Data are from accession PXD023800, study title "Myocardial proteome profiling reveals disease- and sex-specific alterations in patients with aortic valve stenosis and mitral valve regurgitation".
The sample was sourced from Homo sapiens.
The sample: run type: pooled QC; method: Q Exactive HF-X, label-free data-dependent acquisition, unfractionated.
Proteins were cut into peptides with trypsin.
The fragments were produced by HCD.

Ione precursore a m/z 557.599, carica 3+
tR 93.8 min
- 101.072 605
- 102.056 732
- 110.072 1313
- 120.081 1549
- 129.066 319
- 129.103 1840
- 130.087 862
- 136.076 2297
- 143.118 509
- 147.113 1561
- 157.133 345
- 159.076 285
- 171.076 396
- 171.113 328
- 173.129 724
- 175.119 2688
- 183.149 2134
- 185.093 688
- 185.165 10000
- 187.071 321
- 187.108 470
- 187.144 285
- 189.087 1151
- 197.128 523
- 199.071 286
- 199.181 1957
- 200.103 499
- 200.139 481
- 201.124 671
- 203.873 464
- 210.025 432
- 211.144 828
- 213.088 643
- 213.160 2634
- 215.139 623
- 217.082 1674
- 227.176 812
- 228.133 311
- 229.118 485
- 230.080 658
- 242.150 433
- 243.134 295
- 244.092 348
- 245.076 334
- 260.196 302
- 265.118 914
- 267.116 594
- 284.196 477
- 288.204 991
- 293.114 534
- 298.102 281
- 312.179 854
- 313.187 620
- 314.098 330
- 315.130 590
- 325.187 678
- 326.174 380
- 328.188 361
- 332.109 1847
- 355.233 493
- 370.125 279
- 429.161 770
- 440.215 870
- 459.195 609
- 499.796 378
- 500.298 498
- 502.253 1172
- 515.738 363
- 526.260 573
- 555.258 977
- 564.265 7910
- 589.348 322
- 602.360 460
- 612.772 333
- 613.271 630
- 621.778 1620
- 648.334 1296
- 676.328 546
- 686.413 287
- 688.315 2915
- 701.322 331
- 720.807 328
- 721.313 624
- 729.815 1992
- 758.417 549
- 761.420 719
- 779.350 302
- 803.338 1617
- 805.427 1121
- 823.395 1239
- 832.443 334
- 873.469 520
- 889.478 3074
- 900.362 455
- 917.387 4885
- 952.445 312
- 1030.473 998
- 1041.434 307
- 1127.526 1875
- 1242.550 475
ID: LVSEDPINDGEW(+3.99)HR (confidence 0.90)
Calculated mass: 1669.7696 Da
Share of listed intensity explained: 61%
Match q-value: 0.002
Annotation:
a_2: 185.165
y_9++: 564.265
y_7: 917.387
y_5: 688.315
y_1: 175.119
b_2: 213.160
internal-PI-CO: 183.149
y_12++: 729.815
y_9: 1127.526
internal-SED: 332.109
internal-SE: 217.082
y_10++: 621.778
y_6: 803.338
immonium H: 110.072
y_3: 502.253
internal-SE-CO: 189.087
y_8: 1030.473
y_9-H2O++: 555.258
internal-DPIN: 440.215
y_2: 312.179
internal-PI: 211.144
internal-SEDP: 429.161
immonium E: 102.056
internal-DP-CO: 185.093
internal-PIN: 325.187
internal-DP: 213.088
y_10-NH3++: 613.271
y_7++: 459.195
internal-IN-CO: 200.139
y_10: 1242.550
internal-VS: 187.108
y_7-NH3: 900.362
y_8++: 515.738
internal-ED: 245.076
y_10-H2O++: 612.772
internal-SED-H2O: 314.098
y_12-H2O++: 720.807
internal-GE: 187.071
internal-IN: 228.133
y_13++: 779.350
internal-SE-H2O: 199.071
internal-GE-CO: 159.076